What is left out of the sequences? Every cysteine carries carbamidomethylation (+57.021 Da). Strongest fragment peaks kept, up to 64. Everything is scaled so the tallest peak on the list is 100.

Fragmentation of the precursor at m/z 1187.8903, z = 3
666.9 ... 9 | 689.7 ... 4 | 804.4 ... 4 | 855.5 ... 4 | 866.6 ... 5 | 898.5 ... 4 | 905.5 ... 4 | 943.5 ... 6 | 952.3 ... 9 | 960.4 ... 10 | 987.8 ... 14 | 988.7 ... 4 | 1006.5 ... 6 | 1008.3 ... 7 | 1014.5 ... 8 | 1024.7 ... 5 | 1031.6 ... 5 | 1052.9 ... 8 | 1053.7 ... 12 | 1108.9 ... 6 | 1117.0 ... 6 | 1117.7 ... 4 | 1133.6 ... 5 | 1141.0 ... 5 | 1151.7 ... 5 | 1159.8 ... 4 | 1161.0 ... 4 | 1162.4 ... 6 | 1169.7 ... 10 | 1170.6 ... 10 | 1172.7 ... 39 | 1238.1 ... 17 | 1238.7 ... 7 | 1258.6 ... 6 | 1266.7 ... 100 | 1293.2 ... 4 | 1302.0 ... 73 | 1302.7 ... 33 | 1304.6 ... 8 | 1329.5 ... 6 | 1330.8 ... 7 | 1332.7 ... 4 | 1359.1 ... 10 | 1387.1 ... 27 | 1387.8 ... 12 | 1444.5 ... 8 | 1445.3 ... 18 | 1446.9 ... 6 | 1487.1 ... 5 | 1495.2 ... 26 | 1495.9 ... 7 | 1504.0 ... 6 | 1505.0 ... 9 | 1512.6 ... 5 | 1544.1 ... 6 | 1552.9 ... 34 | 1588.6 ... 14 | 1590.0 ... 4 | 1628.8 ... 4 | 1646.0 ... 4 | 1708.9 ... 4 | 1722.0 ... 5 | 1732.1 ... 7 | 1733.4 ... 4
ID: AAMNADTDGLAGLQQMAGDATLLYYTTDEAKEGR, secure
Formula: C149H237N41O56S2; Mass error: +2.6 ppm; Explained intensity: 35%; Backbone bonds with an ion: 13 of 33; Source protein: 1,4-dihydroxy-2-naphthoyl-CoA synthase (menB, Q99V48); Position in protein: 222-255; Organism: Staphylococcus aureus
Matched peaks: y11++ (666.9), y7 (804.4), y8 (905.5), y17++ or b20++ (952.3), b10 (960.4), y18++ (987.8), y9 (1006.5), b11 (1031.6), y19++ (1052.9), y20++ (1117.0), y10 (1169.7), y22++ (1238.1), y24++ (1302.0), b14 (1329.5), y11 (1332.7), y26++ (1387.1), y28++ (1495.2), b16 (1588.6)

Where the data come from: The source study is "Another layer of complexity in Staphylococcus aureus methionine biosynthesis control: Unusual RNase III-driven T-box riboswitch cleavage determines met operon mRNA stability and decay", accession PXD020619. The origin of the sample is Staphylococcus aureus subsp. aureus str. Newman. Proteins were proteolysed with trypsin. Ions fragmented via CID. Fragment tolerance: 0.5 m/z.